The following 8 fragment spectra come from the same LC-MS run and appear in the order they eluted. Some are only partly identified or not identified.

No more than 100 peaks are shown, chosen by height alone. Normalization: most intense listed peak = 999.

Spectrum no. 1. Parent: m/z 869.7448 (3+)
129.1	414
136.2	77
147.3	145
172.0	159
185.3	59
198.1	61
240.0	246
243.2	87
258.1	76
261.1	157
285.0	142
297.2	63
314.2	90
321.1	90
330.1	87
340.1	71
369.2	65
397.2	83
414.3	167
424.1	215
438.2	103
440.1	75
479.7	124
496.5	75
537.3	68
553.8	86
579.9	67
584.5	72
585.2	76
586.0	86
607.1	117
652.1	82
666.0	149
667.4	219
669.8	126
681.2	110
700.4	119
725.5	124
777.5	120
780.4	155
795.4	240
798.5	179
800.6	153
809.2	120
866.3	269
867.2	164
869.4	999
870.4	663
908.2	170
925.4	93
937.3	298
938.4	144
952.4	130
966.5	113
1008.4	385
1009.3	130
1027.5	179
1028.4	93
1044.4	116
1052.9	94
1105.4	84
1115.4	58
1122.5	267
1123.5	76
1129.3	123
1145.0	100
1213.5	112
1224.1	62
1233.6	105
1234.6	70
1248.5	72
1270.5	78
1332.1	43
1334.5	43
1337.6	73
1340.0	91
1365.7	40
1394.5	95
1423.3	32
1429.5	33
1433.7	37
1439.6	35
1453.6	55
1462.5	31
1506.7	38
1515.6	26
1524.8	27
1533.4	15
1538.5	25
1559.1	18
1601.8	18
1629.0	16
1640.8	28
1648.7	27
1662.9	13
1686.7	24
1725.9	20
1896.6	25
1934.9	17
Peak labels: y1-H2O 129.1, imm(Y) 136.2, b2 172.0, y2-H2O 243.2, y2 261.1, b3 285.0, b4-NH3 397.2, y3 424.1, y4 537.3, b12 2+ 607.1, b8-NH3 780.4, y6 795.4, b16 2+ 800.6, y7 866.3, y7 isotope 867.2, y8 937.3, y8 isotope 938.4, y9 1008.4, y9 isotope 1009.3, b10 1027.5, b10 isotope 1028.4, y10-NH3 1105.4, y10 1122.5, y10 isotope 1123.5, b12 1213.5, y11-NH3 1233.6, y11-NH3 isotope 1234.6, b13 1270.5, y12 1337.6, y13 1394.5
Top candidate: GNLEKPASTEAN(deam)GSQNAAAEELYNK
Probability: 95%
Could also be: none
Precursor mass error: +1.1 ppm
Stretches of unproven order: G1-N2, E4-E10, A11-N12, S14-Q15, N24-K25

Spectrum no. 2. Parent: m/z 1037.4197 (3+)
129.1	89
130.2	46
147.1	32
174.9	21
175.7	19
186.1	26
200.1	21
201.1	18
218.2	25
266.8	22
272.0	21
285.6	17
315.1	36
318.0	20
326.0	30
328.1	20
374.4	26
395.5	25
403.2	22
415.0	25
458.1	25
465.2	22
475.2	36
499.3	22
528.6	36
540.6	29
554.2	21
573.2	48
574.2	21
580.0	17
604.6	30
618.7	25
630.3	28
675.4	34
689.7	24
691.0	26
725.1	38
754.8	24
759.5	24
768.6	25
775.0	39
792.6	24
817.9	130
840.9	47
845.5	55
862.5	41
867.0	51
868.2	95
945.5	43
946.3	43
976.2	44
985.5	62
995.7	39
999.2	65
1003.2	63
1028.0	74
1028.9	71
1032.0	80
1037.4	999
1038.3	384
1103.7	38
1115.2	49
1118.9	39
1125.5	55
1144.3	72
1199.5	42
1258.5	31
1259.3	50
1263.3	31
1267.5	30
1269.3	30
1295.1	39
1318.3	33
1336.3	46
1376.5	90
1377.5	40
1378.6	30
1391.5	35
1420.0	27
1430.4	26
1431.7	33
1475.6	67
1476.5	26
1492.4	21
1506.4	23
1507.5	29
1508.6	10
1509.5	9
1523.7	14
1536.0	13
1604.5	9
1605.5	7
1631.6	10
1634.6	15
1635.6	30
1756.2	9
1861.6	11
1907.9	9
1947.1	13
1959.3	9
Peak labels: y1-H2O 129.1, y1 147.1, y2-H2O 200.1, y2 218.2, b2 272.0, y4-H2O 328.1, y5 403.2, b3 458.1, b4 573.2, b4 isotope 574.2, b5 630.3, y15 2+ 817.9, y10 976.2, b8 1003.2, y20 2+ 1118.9, y23 2+ 1269.3, b11 1376.5, b11 isotope 1377.5, y13 1391.5, y25 2+ 1420.0, b12 1475.6, b12 isotope 1476.5, y14 1506.4, y15 1634.6
Top candidate: DRWDGEDEEEDVKDNWDDEEEAGGAAK as its M+1 isotope
Probability: 98%
Could also be: none
Stretches of unproven order: D1-R2, E6-D7, E9-D11, N15-D17, D18-A22, G23-A25

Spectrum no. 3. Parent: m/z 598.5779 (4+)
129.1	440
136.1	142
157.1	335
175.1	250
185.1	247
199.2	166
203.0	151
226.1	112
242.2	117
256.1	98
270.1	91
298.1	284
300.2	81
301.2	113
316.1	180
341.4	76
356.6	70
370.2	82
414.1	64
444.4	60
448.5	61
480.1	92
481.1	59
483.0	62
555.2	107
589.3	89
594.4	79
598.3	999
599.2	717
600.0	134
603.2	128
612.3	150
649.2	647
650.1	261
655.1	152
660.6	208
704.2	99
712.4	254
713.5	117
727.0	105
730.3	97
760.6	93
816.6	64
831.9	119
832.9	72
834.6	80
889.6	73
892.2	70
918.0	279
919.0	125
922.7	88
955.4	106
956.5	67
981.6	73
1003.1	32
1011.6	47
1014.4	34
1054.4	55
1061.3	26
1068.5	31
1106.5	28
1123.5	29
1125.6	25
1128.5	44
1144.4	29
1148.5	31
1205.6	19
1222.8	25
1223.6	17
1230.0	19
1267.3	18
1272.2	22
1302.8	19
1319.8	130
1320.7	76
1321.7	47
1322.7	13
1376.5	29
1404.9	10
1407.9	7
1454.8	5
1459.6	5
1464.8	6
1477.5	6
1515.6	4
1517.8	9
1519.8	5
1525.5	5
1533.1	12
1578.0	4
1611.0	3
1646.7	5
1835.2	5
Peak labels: y1-H2O 129.1, a2 175.1, b2-H2O 185.1, b2 203.0, b3-H2O 298.1, y3-H2O 300.2, y3-NH3 301.2, b3 316.1, y4-NH3 414.1, precursor-H2O 4+ 594.4, y12 2+ or y19 3+ 612.3, y20 3+ 655.1, y13 2+ 660.6, y7 712.4, y7 isotope 713.5, y19 2+ 918.0, y9 955.4, y9 isotope 956.5, b23 2+ 1123.5, y11 1125.6, y12-NH3 1205.6, y12 1222.8, y12 isotope 1223.6, y13-NH3 1302.8, y13 1319.8
Top candidate: DSLIQGN(deam)GGTKPPAVDKPAILGNK
Probability: 95%
Could also be: none
Precursor mass error: +0.8 ppm
Stretches of unproven order: D1-S2, G6-K11, A14-V15, D16-K17, P18-N23

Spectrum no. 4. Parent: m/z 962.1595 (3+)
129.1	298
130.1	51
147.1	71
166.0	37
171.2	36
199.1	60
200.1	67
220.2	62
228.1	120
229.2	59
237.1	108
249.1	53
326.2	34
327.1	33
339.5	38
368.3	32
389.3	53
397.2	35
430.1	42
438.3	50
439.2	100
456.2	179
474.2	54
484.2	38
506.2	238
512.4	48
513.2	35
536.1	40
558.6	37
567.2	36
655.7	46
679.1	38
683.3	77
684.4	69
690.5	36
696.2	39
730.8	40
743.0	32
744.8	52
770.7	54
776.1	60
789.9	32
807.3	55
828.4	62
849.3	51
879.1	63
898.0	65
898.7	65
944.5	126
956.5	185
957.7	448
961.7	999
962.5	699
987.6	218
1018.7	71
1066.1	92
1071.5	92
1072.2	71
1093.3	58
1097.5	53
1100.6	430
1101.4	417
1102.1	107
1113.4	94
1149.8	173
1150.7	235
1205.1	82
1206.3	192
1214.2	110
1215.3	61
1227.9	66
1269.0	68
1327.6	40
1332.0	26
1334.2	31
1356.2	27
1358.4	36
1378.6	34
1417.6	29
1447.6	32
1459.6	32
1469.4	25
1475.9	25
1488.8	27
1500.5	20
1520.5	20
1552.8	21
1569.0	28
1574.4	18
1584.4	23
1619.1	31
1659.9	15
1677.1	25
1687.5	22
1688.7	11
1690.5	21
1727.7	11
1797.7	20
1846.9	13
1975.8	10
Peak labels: y1-H2O 129.1, y1 147.1, b4-H2O 438.3, b4-NH3 439.2, b4 456.2, y4 474.2, y9 2+ 536.1, b5-NH3 567.2, b12 2+ 655.7, b6 683.3, b20 3+ 770.7, y8 956.5, y17 2+ 987.6, y9 1071.5, y19 2+ 1100.6, y20 2+ 1149.8, b21 2+ or y21-H2O 2+ 1205.1, y21 2+ 1214.2, y23 2+ 1327.6
Top candidate: VEKVQVPEPESSELEMDNRLVAQQK as its M+2 isotope
Probability: 90%
Could also be: none
Stretches of unproven order: V1-E2, K3-V4, P7-E8, P9-S12, E13-M16, N18-L20, A22-Q24

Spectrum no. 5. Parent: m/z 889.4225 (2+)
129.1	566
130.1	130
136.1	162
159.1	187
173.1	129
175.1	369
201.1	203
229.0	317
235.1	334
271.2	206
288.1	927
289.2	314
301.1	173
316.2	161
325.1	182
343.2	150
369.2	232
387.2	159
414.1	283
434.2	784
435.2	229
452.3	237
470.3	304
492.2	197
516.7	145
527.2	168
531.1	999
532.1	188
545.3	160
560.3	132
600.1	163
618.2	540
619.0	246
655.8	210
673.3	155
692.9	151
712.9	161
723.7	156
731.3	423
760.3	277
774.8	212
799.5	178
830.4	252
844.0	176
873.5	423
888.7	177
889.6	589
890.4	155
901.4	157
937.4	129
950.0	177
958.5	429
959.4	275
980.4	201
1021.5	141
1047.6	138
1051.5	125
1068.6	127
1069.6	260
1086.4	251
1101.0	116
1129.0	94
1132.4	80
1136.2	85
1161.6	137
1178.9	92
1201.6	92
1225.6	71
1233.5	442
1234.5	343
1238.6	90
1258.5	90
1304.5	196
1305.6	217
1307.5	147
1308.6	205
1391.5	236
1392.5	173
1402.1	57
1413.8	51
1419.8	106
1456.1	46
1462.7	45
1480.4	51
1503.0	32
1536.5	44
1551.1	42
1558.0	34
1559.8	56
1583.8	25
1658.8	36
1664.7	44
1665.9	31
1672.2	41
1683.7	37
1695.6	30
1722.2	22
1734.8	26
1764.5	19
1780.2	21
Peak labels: imm(Y) 136.1, a2 201.1, b2 229.0, a3 288.1, b3 316.2, b4-H2O 369.2, b4 387.2, y3 434.2, y3 isotope 435.2, b6-H2O 527.2, y4 531.1, y4 isotope 532.1, b6 545.3, y5-H2O 600.1, y5 618.2, y5 isotope 619.0, y6 731.3, y7 830.4, y8 901.4, y9 958.5, y9 isotope 959.4, b11 1047.6, y10 1086.4, y11 1233.5, y11 isotope 1234.5, y12 1304.5, y13 1391.5, y13 isotope 1392.5, y14 1462.7, y16 1664.7, y16 isotope 1665.9
Top candidate: LDSASAFQGAVISPHYD
Probability: 98%
Could also be: none
Precursor mass error: -0.8 ppm
Stretches of unproven order: H15-D17

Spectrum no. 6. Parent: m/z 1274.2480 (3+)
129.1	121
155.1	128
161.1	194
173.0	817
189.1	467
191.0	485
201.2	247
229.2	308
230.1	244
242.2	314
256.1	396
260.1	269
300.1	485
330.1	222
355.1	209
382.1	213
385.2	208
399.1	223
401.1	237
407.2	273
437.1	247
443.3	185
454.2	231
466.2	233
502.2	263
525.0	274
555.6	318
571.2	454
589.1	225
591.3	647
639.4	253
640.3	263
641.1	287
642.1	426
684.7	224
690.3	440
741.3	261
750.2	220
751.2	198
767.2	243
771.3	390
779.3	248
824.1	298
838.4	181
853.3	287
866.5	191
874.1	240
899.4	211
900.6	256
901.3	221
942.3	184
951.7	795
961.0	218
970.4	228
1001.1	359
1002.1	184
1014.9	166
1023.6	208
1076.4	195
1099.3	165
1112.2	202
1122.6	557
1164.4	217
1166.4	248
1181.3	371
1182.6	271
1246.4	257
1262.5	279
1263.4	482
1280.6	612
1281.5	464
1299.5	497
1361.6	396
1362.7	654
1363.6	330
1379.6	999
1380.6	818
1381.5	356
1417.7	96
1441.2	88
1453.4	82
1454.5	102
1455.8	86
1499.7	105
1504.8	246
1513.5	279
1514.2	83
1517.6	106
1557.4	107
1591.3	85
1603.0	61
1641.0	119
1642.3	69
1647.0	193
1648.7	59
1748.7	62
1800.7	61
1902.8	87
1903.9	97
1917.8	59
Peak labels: y2 191.0, y3-H2O 260.1, b3 355.1, y4 407.2, b4-NH3 437.1, b4 454.2, b13 2+ 591.3, b6 639.4, b8-NH3 750.2, b8 767.2, y8 779.3, y17 2+ 900.6, b13-NH3 1164.4, b13 1181.3, b14-H2O 1262.5, b14-NH3 1263.4, b14 1280.6, b14 isotope 1281.5, b15-H2O 1361.6, b15 1379.6, b15 isotope 1380.6, y32 2+ 1591.3
Top candidate: QEPVANGAGNGDAVVPTNEEAEKAEEASM(ox)ETATVESTA as its M+1 isotope
Probability: 80%
Could also be: QEPVANGAGNGDAVVPTN(deam)EEAEKAEEASM(ox)ETATVESTA (confidence 10%)
A deamidated peptide is hard to tell from a heavier isotope of the unmodified one.

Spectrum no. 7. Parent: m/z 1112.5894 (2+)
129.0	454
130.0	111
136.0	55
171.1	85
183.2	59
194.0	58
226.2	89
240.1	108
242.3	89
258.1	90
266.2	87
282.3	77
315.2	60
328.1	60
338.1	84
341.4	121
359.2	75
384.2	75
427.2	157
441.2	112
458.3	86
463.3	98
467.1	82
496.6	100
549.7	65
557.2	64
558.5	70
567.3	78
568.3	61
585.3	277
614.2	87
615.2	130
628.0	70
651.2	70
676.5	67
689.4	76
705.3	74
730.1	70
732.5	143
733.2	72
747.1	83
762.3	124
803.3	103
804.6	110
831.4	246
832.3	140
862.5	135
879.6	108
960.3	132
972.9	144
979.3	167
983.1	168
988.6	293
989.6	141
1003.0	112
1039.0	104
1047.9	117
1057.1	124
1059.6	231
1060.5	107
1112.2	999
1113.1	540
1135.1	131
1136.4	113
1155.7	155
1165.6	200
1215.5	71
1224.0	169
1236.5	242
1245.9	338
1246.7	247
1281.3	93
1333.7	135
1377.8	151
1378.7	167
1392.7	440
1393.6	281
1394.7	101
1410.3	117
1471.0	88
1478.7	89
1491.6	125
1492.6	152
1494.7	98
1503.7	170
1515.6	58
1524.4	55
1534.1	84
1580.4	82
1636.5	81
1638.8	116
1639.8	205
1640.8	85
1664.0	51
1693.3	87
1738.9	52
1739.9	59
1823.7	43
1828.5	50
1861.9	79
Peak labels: y1-H2O 129.0, b2-H2O 240.1, b2 258.1, a4 or y4-NH3 458.3, b5-H2O 567.3, b5 585.3, b6 732.5, y7 762.3, b7 831.4, b7 isotope 832.3, y9 988.6, y9 isotope 989.6, b18 2+ or y18-H2O 2+ 1039.0, y10 1059.6, y10 isotope 1060.5, y11 1245.9, y11 isotope 1246.7, y12 1392.7, y12 isotope 1393.6, y13 1491.6, y14 1638.8, b16 1861.9
Top candidate: KEDLVFVFWAPEEASLKSK as its M+1 isotope
Probability: 99%
Could also be: none
Stretches of unproven order: K1-E2, D3-V5, P11-E12, E13-L16, K17-K19

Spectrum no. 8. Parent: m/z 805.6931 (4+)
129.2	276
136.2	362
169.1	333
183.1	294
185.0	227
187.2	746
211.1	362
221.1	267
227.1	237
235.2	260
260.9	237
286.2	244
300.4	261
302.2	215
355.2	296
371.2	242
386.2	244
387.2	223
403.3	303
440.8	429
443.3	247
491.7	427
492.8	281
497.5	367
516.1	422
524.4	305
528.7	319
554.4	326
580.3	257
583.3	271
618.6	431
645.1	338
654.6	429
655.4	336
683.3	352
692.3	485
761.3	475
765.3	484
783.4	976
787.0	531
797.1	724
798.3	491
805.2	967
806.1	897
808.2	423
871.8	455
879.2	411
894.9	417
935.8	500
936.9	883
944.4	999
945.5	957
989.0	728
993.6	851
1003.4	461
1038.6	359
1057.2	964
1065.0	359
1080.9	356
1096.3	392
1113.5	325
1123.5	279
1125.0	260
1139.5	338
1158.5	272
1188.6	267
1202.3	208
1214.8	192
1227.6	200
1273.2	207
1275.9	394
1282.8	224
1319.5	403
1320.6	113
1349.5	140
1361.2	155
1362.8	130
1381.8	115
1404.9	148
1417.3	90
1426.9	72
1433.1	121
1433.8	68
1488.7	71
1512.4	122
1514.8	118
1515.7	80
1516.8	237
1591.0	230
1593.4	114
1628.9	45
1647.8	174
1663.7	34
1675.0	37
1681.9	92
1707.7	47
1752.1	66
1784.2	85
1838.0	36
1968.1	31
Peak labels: y1-H2O 129.2, a2 187.2, b3 371.2, b8 2+ 440.8, b9 2+ 497.5, b5 583.3, y6 683.3, b7 783.4, y16 2+ 871.8, y17 2+ 935.8, b9 993.6, y19 2+ 1057.2, y20 2+ 1113.5, b21-H2O 2+ 1125.0, y12 1282.8, y14 1514.8, y14 isotope 1515.7
Top candidate: TLRDPSLPLLELQDIMTSVSGRIPPNVEK as its M+1 isotope
Probability: 99%
Could also be: none
Stretches of unproven order: T1-R3, D4-P5, S6-L7, E11-L12, D14-I15, M16-T17, S18-I23, P24-K29

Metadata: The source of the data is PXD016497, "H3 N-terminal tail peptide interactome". Organism(s): Xenopus laevis. Experimental condition: material: egg extract; extract: biotinylated H3.3 N-terminal tail peptide pull-down, streptavidin beads. Proteins were cut into peptides with trypsin. The peptide ions were fragmented by HCD; the mass spectrometer was Orbitrap Fusion. Fragment tolerance: 0.5 m/z.